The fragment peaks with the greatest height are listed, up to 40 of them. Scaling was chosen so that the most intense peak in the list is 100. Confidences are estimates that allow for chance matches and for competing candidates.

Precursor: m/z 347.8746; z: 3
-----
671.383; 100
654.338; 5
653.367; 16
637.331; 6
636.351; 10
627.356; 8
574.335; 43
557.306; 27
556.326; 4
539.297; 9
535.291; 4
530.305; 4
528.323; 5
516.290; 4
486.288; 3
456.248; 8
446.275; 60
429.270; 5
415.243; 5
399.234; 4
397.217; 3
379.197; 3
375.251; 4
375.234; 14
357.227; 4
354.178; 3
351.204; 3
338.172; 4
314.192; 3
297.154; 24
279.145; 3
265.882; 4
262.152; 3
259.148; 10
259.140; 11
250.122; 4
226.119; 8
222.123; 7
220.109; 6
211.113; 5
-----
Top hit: IEKPQAVTR, near certain
PTMs: none
Chemical formula: C45H80N14O14
Calculated mass: 1040.5978 Da
Precursor error: +4.0 ppm
Share of listed intensity explained: 70%
Protein match: Pyruvate kinase (pyk, Q57BD3)
Organism: Brucella abortus
Peaks accounted for: 671.383: y6; 446.275: y4; 574.335: y5; 557.306: y5-17; 297.154: internal PQA; 653.367: y6-18; 375.234: y3; 259.140: y2-17; 456.248: y8-17^2; 226.119: internal PQ; 357.227: y3-18; 556.326: y5-18

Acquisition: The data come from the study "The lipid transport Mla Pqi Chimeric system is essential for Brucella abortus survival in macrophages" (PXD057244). Source organism: Brucella abortus. Sample conditions: material: cell lysate; extract: Strep-tag affinity pull-down of MpcA (MagStrep XT beads). Enzyme: trypsin. Instrument: timsTOF Pro.